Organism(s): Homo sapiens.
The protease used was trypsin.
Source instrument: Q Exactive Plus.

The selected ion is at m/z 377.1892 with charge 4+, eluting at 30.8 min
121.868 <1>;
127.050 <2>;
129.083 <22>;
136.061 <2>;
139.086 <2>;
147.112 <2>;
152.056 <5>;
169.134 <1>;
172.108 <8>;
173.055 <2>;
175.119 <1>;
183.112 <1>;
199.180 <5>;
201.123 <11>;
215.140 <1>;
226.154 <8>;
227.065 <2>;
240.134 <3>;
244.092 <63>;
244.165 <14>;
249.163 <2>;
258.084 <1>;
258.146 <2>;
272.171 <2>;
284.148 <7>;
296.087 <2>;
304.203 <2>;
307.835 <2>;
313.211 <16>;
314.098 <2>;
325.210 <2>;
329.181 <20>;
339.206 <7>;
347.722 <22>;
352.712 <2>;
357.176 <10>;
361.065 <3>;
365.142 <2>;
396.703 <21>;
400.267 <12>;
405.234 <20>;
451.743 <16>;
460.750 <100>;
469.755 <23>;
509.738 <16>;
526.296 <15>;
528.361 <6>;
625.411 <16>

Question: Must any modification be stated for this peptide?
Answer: Yes. What should be reported: phosphorylation on S8.

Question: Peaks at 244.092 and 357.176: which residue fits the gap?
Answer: Measured gap 113.084 versus residue mass 113.084: a match to leucine or isoleucine (L/I).

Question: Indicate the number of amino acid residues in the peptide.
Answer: 13 residues in total.

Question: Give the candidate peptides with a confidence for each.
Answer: AGDLLEDS[Phospho]PKRPK
Confidence in the match: 99%

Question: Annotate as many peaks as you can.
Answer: 147.11 = y1 | 173.06 = int(GD) | 226.15 = y2-H2O | 244.09 = b3 | 244.17 = y2 | 313.21 = y5++ | 329.18 = a4 | 347.72 = y6-H3PO4++ | 357.18 = b4 | 400.27 = y3 | 405.23 = y7-H3PO4++ | 469.76 = y8-H3PO4++ | 509.74 = y8-H2O++ | 526.30 = y9-H3PO4++ | 528.36 = y4 | 625.41 = y5